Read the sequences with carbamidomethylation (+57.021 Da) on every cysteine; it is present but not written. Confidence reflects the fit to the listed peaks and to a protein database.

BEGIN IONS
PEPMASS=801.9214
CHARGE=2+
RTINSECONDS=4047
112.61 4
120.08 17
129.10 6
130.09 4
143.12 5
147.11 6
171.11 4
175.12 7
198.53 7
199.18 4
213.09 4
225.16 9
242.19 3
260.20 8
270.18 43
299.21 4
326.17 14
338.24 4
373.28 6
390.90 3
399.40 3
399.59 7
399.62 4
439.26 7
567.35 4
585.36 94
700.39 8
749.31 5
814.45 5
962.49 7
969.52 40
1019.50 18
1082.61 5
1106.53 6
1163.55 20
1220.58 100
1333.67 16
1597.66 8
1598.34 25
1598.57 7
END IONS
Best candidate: VGIIGGSGFDDPDLLK (99%)
PTMs: none
Elemental formula: C72H115N17O24
Calculated monoisotopic mass: 1601.8301 Da
Precursor error: -1.1 ppm
Share of listed intensity explained: 73%
Precursor neutral mass: 1601.828 Da
Matched peaks:
120.08 immonium F
129.10 a2
130.09 y1-NH3
143.12 int(GI-CO)
147.11 y1
171.11 int(GI)
213.09 int(DP)
242.19 a3
260.20 y2
270.18 b3
326.17 int(PDL)
373.28 y3
439.26 int(PDLL)
567.35 y5-H2O
585.36 y5
700.39 y6
962.49 y8
1019.50 y9
1106.53 y10
1163.55 y11
1220.58 y12
1333.67 y13

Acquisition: Biological source: Schistosoma mansoni. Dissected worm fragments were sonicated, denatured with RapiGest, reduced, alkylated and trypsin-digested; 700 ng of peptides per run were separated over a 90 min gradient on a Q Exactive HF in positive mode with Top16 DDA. Sample details: material: esophageal fragment of adult worm; time: adult, 45 days after mouse infection. The proteins were cleaved with trypsin. The instrument was Q Exactive HF.